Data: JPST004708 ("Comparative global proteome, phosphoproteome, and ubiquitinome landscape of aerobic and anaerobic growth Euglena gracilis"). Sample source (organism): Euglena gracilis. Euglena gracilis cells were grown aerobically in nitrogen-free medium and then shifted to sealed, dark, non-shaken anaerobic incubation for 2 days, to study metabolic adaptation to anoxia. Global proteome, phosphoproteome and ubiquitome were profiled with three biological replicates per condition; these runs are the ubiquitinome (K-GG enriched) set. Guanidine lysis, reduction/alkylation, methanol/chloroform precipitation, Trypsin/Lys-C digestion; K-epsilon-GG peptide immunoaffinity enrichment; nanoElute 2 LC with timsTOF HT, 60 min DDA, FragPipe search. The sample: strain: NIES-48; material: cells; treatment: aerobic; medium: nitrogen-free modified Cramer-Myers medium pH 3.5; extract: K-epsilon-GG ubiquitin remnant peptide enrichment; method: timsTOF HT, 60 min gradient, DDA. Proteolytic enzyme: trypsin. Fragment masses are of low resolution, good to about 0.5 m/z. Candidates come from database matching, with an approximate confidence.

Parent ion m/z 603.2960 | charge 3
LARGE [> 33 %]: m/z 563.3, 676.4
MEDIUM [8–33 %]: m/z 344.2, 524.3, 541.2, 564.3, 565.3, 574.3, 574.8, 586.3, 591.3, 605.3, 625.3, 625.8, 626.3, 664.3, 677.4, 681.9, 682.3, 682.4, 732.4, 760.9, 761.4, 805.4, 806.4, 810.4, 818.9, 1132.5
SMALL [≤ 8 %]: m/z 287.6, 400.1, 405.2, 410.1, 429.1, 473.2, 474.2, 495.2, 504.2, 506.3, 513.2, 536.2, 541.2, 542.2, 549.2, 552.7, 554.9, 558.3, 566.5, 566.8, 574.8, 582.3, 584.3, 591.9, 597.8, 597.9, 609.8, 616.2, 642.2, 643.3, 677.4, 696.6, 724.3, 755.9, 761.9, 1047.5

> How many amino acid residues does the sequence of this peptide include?
It contains 16 residues.

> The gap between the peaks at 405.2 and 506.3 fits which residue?
The gap amounts to 101.1; the matching residue is threonine (T) at residue mass 101.0.

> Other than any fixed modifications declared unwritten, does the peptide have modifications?
The answer is yes: a diglycine remnant of ubiquitin on K9.

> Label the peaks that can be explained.
- y3, 405.2
- y4, 506.3
- y5, 563.3
- y6, 676.4
- y7, 805.4
- y8, 1047.5
- y8(2+), 524.3
- y9(2+), 574.8
- y10(2+), 625.8
- y11(2+), 681.9
- y12(2+), 732.4
- y13(2+), 760.9
- y14(2+), 818.9
- b10, 1132.5
- b10(2+), 566.8
- b6-H2O, 541.2
- b7-H2O, 642.2
- y5+i, 564.3
- y6+i, 677.4
- y7+i, 806.4

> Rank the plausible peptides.
DGDGTITTK(+114.04)ELGTVMR
Conf.: 0.99

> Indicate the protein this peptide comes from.
Calmodulin (P11118), residues 23 to 38.